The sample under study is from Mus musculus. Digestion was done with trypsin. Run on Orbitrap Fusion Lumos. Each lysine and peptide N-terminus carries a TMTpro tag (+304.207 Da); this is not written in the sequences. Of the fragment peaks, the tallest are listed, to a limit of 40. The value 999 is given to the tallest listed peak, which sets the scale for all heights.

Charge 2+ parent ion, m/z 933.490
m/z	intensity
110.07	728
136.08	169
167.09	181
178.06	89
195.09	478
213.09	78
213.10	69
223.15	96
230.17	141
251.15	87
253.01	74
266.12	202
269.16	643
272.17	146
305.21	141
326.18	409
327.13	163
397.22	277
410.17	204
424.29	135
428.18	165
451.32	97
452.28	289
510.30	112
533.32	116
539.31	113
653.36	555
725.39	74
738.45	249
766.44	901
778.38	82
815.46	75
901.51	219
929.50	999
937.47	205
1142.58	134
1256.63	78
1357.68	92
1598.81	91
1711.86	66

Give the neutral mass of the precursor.
1864.965 Da, from (m/z − 1.00728) × 2.

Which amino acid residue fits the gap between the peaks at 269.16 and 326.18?
The spacing comes out at 57.02. That corresponds to glycine (G), residue mass 57.02.

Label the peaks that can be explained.
| m/z | ion |
|---|---|
| 269.16 | y2 |
| 326.18 | y3 |
| 397.22 | y4 |
| 510.30 | y5 |
| 725.39 | y7 |
| 937.47 | y9 |
| 452.28 | b1 |
| 539.31 | b2 |
| 653.36 | b3 |
| 766.44 | b4 |
| 929.50 | b5 |
| 251.15 | y2-H2O |
| 424.29 | a1 |
| 738.45 | a4 |
| 901.51 | a5 |
| 167.09 | internal-GH-CO |
| 195.09 | internal-GH |
| 213.09 | internal-PD |
| 266.12 | internal-AGH |
| 327.13 | internal-PDN |
| 428.18 | internal-PDNT |
| 110.07 | imm. H |
| 136.08 | imm. Y |
| 305.21 | cleaved tag |

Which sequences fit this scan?
FSNLYPDNTLAGHI (99%)